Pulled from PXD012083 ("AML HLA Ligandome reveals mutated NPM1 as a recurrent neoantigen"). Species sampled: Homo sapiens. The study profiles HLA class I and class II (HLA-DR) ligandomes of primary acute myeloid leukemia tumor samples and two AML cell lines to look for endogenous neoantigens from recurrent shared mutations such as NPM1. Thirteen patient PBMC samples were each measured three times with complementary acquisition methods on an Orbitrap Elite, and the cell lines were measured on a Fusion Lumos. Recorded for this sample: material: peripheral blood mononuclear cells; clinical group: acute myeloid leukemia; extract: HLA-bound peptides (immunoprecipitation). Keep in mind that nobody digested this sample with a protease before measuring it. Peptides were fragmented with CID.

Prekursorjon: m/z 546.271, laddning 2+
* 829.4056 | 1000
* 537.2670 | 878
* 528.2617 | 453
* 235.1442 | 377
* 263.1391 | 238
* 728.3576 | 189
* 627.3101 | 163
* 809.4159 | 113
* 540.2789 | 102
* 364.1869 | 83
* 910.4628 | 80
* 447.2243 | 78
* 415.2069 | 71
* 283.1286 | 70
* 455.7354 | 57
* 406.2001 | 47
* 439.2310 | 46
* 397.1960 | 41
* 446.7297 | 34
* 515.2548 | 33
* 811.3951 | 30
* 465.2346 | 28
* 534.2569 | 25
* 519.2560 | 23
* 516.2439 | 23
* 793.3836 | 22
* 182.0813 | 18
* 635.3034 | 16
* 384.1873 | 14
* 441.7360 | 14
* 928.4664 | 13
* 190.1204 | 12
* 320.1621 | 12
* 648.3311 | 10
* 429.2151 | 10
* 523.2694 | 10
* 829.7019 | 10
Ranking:
#1 YVTTSTRTY, 0.99
Modifications: none | Calculated mass: 1090.5295 Da | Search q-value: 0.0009 | Measured neutral mass: 1090.527 Da | Stretches of unproven order: none
Annotation:
182.08	y1+
283.13	y2+
439.23	y3+
540.28	y4+
627.31	y5+
728.36	y6+
829.41	y7+
415.21	y7++
928.47	y8+
263.14	b2+
364.19	b3+
465.23	b4+
809.42	b7+
910.46	b8+
455.74	b8++
811.40	y7-H2O+
406.20	y7-H2O++
447.22	b4-H2O+
534.26	b5-H2O+
635.30	b6-H2O+
446.73	b8-H2O++
235.14	a2+
537.27	prec-H2O++